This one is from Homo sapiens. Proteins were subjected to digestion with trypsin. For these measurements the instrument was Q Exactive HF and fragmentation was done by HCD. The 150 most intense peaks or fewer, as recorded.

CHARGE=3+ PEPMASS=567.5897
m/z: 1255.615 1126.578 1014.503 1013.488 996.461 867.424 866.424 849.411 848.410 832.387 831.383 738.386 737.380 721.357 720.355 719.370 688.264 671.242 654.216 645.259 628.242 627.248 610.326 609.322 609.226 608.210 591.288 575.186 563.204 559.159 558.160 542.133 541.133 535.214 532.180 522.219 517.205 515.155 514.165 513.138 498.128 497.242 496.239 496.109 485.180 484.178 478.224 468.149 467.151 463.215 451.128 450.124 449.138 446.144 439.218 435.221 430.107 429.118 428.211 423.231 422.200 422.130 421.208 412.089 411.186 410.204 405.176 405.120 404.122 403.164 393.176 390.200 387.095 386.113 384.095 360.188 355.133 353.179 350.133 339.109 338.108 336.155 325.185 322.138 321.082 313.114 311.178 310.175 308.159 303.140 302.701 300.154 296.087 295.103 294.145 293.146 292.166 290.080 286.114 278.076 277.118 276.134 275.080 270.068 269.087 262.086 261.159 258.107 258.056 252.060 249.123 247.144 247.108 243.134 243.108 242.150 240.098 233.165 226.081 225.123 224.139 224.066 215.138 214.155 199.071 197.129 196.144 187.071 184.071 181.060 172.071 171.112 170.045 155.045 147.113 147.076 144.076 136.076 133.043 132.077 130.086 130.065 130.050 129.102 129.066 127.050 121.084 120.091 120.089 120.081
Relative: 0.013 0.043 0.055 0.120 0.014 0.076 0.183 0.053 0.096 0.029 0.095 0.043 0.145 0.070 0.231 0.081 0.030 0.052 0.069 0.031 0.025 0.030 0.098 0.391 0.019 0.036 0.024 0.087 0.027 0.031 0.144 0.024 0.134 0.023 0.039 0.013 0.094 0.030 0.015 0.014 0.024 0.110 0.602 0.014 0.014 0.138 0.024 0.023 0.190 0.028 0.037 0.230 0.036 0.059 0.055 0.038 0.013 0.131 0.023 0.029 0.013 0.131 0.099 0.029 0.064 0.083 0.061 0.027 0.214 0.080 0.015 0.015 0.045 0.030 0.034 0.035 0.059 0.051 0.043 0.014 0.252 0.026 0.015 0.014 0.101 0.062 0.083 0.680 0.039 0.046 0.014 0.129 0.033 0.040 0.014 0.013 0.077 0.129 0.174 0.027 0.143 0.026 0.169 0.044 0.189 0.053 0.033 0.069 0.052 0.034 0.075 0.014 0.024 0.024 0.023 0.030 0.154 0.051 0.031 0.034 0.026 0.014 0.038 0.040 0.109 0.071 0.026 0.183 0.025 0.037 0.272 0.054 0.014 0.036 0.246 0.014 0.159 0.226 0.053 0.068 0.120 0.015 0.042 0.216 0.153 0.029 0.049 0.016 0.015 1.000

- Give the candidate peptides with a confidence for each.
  {"[Carbamyl]-QNC[Carbamidomethyl]ELFEQLGEYK": 0.85, "anything else": 0.15}

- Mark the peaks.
  147.113: y1, 310.175: y2, 439.218: y3, 496.239: y4, 609.322: y5, 737.380: y6, 866.424: y7, 1013.488: y8, 1126.578: y9, 1255.615: y10, 172.071: b1, 286.114: b2, 446.144: b3, 575.186: b4, 688.264: b5, 129.102: y1-H2O, 130.086: y1-NH3, 292.166: y2-H2O, 293.146: y2-NH3, 147.076: y2-NH3++, 421.208: y3-H2O, 478.224: y4-H2O, 719.370: y6-H2O, 720.355: y6-NH3, 360.188: y6-H2O++, 848.410: y7-H2O, 996.461: y8-NH3, 269.087: b2-NH3, 429.118: b3-NH3, 558.160: b4-NH3, 671.242: b5-NH3, 144.076: a1, 171.112: internal-LG, 187.071: internal-GE, 214.155: internal-QL-CO, 215.138: internal-EL-CO, 225.123: internal-EL-H2O, 233.165: internal-LF-CO, 240.098: internal-EQ-H2O, 242.150: internal-QL, 243.134: internal-EL, 249.123: internal-FE-CO, 258.107: internal-EQ, 261.159: internal-LF, 262.086: internal-C[Carbamidomethyl]E-CO, 275.080: internal-NC[Carbamidomethyl], 277.118: internal-FE, 290.080: internal-C[Carbamidomethyl]E, 300.154: internal-LGE, 350.133: internal-GEY, 386.113: internal-NC[Carbamidomethyl]E-H2O, 390.200: internal-ELF, 403.164: internal-C[Carbamidomethyl]EL, 404.122: internal-NC[Carbamidomethyl]E, 405.176: internal-FEQ, 428.211: internal-EQLG, 463.215: internal-LGEY, 517.205: internal-NC[Carbamidomethyl]EL, 120.081: Imm-F, 133.043: Imm-C(cam), 136.076: Imm-Y, 121.084: Imm-F isotope, 311.178: y2 isotope, 497.242: y4 isotope, 559.159: b4-NH3 isotope, 610.326: y5 isotope, 721.357: y6-NH3 isotope, 738.386: y6 isotope, 849.411: y7-H2O isotope, 867.424: y7 isotope

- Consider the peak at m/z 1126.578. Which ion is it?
  Assignment for m/z 1126.578: y9, i.e. the last 9 residues (LFEQLGEYK), charge 1+.